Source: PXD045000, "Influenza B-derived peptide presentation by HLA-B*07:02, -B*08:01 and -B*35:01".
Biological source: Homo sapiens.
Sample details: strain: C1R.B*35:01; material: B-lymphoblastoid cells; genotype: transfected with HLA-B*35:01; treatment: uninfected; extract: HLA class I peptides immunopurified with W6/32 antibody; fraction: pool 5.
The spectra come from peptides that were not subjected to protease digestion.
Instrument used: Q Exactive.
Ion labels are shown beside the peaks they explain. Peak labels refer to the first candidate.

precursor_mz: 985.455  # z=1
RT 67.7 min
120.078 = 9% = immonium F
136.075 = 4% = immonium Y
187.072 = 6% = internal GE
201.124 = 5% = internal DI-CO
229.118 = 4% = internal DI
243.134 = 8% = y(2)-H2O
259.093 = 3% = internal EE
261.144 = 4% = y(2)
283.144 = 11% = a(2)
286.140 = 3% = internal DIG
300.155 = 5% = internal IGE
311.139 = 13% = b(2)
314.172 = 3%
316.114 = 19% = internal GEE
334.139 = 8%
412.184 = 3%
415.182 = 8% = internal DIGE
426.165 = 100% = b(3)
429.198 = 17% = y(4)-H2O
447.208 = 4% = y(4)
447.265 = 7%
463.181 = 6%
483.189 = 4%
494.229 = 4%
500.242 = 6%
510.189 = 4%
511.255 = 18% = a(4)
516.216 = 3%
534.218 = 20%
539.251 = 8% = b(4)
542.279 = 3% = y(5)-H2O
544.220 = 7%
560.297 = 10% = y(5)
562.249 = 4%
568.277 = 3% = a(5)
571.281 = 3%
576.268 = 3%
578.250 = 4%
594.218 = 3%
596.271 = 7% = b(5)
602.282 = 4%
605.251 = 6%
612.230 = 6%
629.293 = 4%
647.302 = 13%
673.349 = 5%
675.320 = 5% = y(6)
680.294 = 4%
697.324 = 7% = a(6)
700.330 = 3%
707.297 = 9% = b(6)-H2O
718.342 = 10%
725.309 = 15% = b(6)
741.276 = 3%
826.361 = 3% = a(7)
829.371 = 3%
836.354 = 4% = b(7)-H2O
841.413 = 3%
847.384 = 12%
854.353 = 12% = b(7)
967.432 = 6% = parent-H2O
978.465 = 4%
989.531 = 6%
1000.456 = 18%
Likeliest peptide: FYDIGEEL
Est. probability: 0.99
Also possible: n/a
PTMs: none; Matched intensity: 63%; Stretches of unproven order: F1-Y2